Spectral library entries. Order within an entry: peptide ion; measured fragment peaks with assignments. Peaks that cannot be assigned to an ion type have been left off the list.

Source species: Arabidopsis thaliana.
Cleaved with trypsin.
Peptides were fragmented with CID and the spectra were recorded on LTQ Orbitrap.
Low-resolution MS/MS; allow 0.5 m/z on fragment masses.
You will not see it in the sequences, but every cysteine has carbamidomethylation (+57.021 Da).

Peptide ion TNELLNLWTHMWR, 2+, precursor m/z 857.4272
361.2 171 y2
492.2 116 y3
619.9 71 y9-H2O(2+)
629.3 297 y4
668.5 124 b6-NH3 or b11-H2O(2+)
685.4 164 b6 or y10(2+)
730.4 277 y5
731.4 130 y5 13C
781.3 207 b7-NH3
848.7 999 precursor-H2O(2+)
916.1 939 y6
1029.5 199 y7
1030.5 72 y7 13C
1143.2 841 y8
1204.6 72 b10-H2O
1256.6 398 y9
1257.5 107 y9 13C
1353.5 126 b11
Chance of being right: 0.99